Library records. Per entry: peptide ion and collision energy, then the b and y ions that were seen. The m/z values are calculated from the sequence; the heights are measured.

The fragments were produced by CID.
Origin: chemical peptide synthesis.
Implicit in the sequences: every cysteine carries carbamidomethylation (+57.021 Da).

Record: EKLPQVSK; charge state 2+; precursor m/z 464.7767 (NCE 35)
147.113 13 y(1)
231.140 1 y(4)^2+
234.145 59 y(2)
258.145 47 b(2)
279.666 4 y(5)^2+
333.213 41 y(3)
336.208 53 y(6)^2+
348.208 1 b(6)^2+
371.229 221 b(3)
391.724 11 b(7)^2+
400.255 137 y(7)^2+
461.272 1 y(4)
468.282 1 b(4)
558.325 999 y(5)
596.340 10 b(5)
671.409 511 y(6)
695.409 18 b(6)
782.441 37 b(7)
799.504 10 y(7)

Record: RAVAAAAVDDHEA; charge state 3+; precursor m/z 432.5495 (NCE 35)
164.111 1 b(3)^2+
219.098 9 y(2)
228.146 15 b(2)
235.148 13 b(5)^2+
236.095 1 y(4)^2+
270.666 160 b(6)^2+
293.609 27 y(5)^2+
306.185 692 b(7)^2+
327.214 9 b(3)
343.143 365 y(6)^2+
355.719 919 b(8)^2+
356.156 484 y(3)
378.662 230 y(7)^2+
398.251 60 b(4)
413.233 130 b(9)^2+
414.180 299 y(8)^2+
449.699 6 y(9)^2+
469.288 125 b(5)
471.183 188 y(4)
485.217 8 y(10)^2+
534.751 131 y(11)^2+
539.275 46 b(11)^2+
540.325 459 b(6)
570.270 22 y(12)^2+
586.210 999 y(5)
603.797 221 b(12)^2+
611.362 726 b(7)
685.279 385 y(6)
710.431 11 b(8)
756.316 95 y(7)
825.458 1 b(9)
827.353 5 y(8)
898.390 1 y(9)
1077.544 1 b(11)

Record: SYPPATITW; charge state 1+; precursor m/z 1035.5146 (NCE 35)
306.145 1 y(2)
348.155 1 b(3)
419.229 1 y(3)
445.208 1 b(4)
516.245 6 b(5)
520.277 3 y(4)
591.314 1 y(5)
617.293 20 b(6)
688.366 14 y(6)
730.377 180 b(7)
785.419 999 y(7)
831.425 102 b(8)
948.483 2 y(8)

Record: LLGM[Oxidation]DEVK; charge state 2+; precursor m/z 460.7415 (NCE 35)
147.113 13 y(1)
227.175 214 b(2)
245.629 1 y(4)^2+
246.181 61 y(2)
284.197 9 b(3)
319.147 1 y(5)^2+
347.657 7 y(6)^2+
375.224 14 y(3)
404.199 81 y(7)^2+
431.232 10 b(4)
490.251 17 y(4)
546.259 18 b(5)
637.286 17 y(5)
675.302 51 b(6)
694.308 999 y(6)
774.370 30 b(7)
807.392 100 y(7)

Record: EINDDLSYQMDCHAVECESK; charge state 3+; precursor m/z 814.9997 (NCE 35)
234.145 4 y(2)
243.134 5 b(2)
357.177 8 b(3)
363.187 11 y(3)
376.168 6 y(6)^2+
472.204 13 b(4)
480.216 12 y(8)^2+
523.218 36 y(4)
560.232 53 y(9)^2+
587.231 25 b(5)
617.745 137 y(10)^2+
652.261 70 y(5)
683.265 288 y(11)^2+
700.315 59 b(6)
747.294 269 y(12)^2+
751.329 126 y(6)
787.347 92 b(7)
822.366 5 y(7)
828.826 435 y(13)^2+
872.342 999 y(14)^2+
896.369 16 b(15)^2+
928.884 380 y(15)^2+
950.410 18 b(8)
959.425 19 y(8)
986.398 270 y(16)^2+
1043.911 199 y(17)^2+
1078.469 4 b(9)
1100.933 513 y(18)^2+
1105.427 20 b(18)^2+
1119.456 21 y(9)
1148.943 5 b(19)^2+
1157.475 18 y(19)^2+
1209.509 8 b(10)
1234.483 16 y(10)
1324.536 5 b(11)
1365.523 4 y(11)
1484.567 12 b(12)

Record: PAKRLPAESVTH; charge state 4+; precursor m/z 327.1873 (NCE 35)
129.066 8 y(2)^2+
151.769 1 b(4)^3+
156.077 96 y(1)
169.097 19 b(2)
178.600 51 y(3)^2+
222.116 268 y(4)^2+
227.150 6 b(4)^2+
245.494 335 b(7)^3+
257.124 492 y(2)
283.692 17 b(5)^2+
286.637 9 y(5)^2+
288.508 999 b(8)^3+
297.192 12 b(3)
317.519 97 b(9)^3+
332.219 12 b(6)^2+
337.186 3 y(9)^3+
350.542 19 b(10)^3+
356.193 302 y(3)
367.737 205 b(7)^2+
370.682 12 y(7)^2+
379.884 14 y(10)^3+
384.224 65 b(11)^3+
403.563 37 y(11)^3+
427.224 22 y(8)^2+
432.259 449 b(8)^2+
443.225 535 y(4)
453.293 10 b(4)
475.775 528 b(9)^2+
505.275 1 y(9)^2+
525.309 20 b(10)^2+
566.377 17 b(5)
569.322 1 y(10)^2+
572.267 16 y(5)
663.430 1 b(6)
853.441 1 y(8)

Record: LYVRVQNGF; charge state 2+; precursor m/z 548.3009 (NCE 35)
166.086 134 y(1)
223.108 110 y(2)
277.155 443 b(2)
316.200 57 b(5)^2+
337.151 218 y(3)
376.223 61 b(3)
380.229 56 b(6)^2+
410.227 58 y(7)^2+
437.251 59 b(7)^2+
465.209 999 y(4)
465.761 999 b(8)^2+
491.759 21 y(8)^2+
532.324 244 b(4)
564.278 105 y(5)
631.393 135 b(5)
720.379 217 y(6)
759.451 401 b(6)
819.447 610 y(7)
873.494 71 b(7)
930.516 145 b(8)
982.510 33 y(8)

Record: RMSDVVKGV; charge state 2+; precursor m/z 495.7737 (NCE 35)
175.108 46 y(2)
251.173 2 y(5)^2+
288.149 3 b(2)
295.142 1 b(5)^2+
303.203 199 y(3)
308.687 1 y(6)^2+
344.676 3 b(6)^2+
352.203 1 y(7)^2+
375.181 3 b(3)
402.271 41 y(4)
408.723 22 b(7)^2+
417.723 4 y(8)^2+
437.234 175 b(8)^2+
490.208 115 b(4)
501.340 18 y(5)
589.276 157 b(5)
616.366 1 y(6)
688.345 999 b(6)
703.398 4 y(7)
816.440 175 b(7)
834.439 8 y(8)
873.461 6 b(8)

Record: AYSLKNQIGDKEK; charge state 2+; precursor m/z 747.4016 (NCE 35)
235.108 53 b(2)
276.155 76 y(2)
322.140 168 b(3)
339.184 8 b(6)^2+
345.195 3 y(6)^2+
403.214 4 b(7)^2+
404.250 308 y(3)
409.224 1 y(7)^2+
435.224 41 b(4)
466.246 14 y(8)^2+
488.267 3 b(9)^2+
519.277 68 y(4)
530.293 109 y(9)^2+
563.319 52 b(5)
576.299 405 y(5)
586.835 188 y(10)^2+
630.351 674 y(11)^2+
674.349 334 b(12)^2+
677.362 120 b(6)
689.383 233 y(6)
711.883 120 y(12)^2+
805.420 116 b(7)
817.441 91 y(7)
918.504 247 b(8)
931.484 999 y(8)
975.526 45 b(9)
1059.579 401 y(9)
1090.553 510 b(10)
1172.663 83 y(10)
1218.648 138 b(11)
1259.695 140 y(11)
1347.690 47 b(12)
1422.759 2 y(12)

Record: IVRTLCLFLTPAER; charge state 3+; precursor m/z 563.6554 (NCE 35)
175.119 11 y(1)
185.134 5 b(3)^2+
188.103 2 y(3)^2+
213.160 15 b(2)
235.658 3 b(4)^2+
236.629 117 y(4)^2+
287.153 102 y(5)^2+
292.200 4 b(5)^2+
304.162 10 y(2)
343.695 52 y(6)^2+
369.261 38 b(3)
372.215 50 b(6)^2+
375.199 48 y(3)
417.229 150 y(7)^2+
428.757 161 b(7)^2+
470.309 45 b(4)
472.251 787 y(4)
473.771 34 y(8)^2+
502.292 582 b(8)^2+
553.787 55 y(9)^2+
558.834 16 b(9)^2+
573.299 754 y(5)
583.393 61 b(5)
609.357 999 b(10)^2+
686.383 495 y(6)
693.402 8 b(12)^2+
738.903 43 y(12)^2+
743.423 68 b(6)
757.924 23 b(13)^2+
833.452 138 y(7)
856.507 140 b(7)
946.536 24 y(8)
1003.576 156 b(8)
1116.660 76 b(9)
1217.708 33 b(10)

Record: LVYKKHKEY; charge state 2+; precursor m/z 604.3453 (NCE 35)
213.160 61 b(2)
376.223 81 b(3)
439.219 230 y(3)
449.287 168 b(7)^2+
498.269 999 y(7)^2+
513.808 559 b(8)^2+
547.803 192 y(8)^2+
576.278 547 y(4)
632.413 247 b(5)
704.373 531 y(5)
832.468 118 y(6)
897.567 240 b(7)
995.531 345 y(7)
1026.609 17 b(8)